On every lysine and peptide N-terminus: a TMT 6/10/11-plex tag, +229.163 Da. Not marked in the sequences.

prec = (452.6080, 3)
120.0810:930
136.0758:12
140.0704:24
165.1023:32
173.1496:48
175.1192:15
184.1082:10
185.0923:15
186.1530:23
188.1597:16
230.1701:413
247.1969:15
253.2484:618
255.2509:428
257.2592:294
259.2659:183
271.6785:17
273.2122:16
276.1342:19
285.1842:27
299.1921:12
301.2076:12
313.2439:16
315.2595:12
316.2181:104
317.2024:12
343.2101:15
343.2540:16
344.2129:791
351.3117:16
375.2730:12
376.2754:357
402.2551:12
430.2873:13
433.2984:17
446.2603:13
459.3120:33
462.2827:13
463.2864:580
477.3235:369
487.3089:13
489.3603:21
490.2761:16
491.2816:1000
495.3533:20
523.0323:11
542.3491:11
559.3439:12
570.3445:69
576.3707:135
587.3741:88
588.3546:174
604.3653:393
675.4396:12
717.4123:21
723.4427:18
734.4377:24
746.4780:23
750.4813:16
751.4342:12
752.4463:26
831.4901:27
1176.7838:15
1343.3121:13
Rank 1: NFLFQTK
P(correct): 0.98
Alternative assignments: -
Modifications: only the fixed ones
Formula: C59[13C]8H104N12[15N]2O15
Mass error: +0.5 ppm
Share of listed intensity explained: 71%
Bonds covered: 6 of 6
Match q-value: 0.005
Measured neutral mass: 1354.802 Da
Peak identities: 120.0810 (Imm-F), 230.1701 (whole tag), 276.1342 (internal FQ), 316.2181 (a1), 344.2129 (b1), 376.2754 (y1), 459.3120 (y2-H2O), 463.2864 (a2), 477.3235 (y2), 491.2816 (b2), 576.3707 (a3), 587.3741 (y3-H2O), 588.3546 (y3-NH3), 604.3653 (b3), 723.4427 (a4), 734.4377 (y4-H2O), 751.4342 (b4), 752.4463 (y4)

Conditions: Source organism: Lathyrus oleraceus subsp. oleraceus. The sample: material: seed protein isolate. Proteolysis was carried out with trypsin. Data acquired on Q Exactive.